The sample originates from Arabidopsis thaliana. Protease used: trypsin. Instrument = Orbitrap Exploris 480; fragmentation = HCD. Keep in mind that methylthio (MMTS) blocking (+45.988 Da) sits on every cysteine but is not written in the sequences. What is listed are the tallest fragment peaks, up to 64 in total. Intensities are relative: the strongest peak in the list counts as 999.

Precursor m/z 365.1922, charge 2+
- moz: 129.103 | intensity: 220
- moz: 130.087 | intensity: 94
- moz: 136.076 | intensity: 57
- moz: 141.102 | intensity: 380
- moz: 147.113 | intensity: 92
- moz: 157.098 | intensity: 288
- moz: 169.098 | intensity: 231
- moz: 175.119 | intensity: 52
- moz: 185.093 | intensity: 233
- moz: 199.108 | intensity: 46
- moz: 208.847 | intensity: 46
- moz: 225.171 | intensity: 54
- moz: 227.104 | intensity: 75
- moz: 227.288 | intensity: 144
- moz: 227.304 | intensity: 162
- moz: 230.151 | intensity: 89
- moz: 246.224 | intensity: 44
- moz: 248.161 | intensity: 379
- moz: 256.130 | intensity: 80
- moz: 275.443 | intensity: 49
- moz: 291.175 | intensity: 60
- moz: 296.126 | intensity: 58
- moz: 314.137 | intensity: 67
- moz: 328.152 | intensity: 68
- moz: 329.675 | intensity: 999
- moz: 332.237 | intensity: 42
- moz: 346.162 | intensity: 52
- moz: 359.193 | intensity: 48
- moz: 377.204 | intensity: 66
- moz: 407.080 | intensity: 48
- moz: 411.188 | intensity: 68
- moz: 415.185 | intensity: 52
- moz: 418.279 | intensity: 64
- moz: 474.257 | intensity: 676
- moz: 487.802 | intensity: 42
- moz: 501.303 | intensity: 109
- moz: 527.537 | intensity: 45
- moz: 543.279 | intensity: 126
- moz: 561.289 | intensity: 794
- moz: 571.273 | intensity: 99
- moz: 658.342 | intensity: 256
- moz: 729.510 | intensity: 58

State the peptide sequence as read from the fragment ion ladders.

Precursor neutral mass is 728.370 Da (m/z 365.1922, charge state 2+).

y-ion ladder, read starting at the C-terminus, from H2O plus a proton (19.018):
y1 147.113: +128.095 = K
y2 248.161: +101.048 = T
y3 377.204: +129.043 = E
y4 474.257: +97.053 = P
y5 561.289: +87.032 = S
y6 658.342: +97.053 = P
Last y -> MH+ (whole peptide): 71.04 = A

b series, reading in from the N-terminus, initial value a proton (1.007):
b2 169.098: +168.091 = a gap (could be A + P, in either order)
b3 256.130: +87.032 = S

This spectrum was matched to APSPETK, which has a computed mass of 728.370 Da.

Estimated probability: 0.99
Fragment assignments: {"y6²⁺": 329.675, "y5": 561.289, "y4": 474.257, "a2": 141.102, "y2": 248.161, "internal PS-CO": 157.098, "y6": 658.342, "internal PS": 185.093, "b2": 169.098, "y1-H2O": 129.103, "y5-H2O": 543.279, "y1-NH3": 130.087, "y1": 147.113, "y2-H2O": 230.151, "b3": 256.130, "internal PE": 227.104, "internal PET": 328.152, "internal PSPE": 411.188, "internal SPE": 314.137, "y3": 377.204, "internal SPE-H2O": 296.126, "internal SPET": 415.185, "y3-H2O": 359.193, "internal PE-CO": 199.108}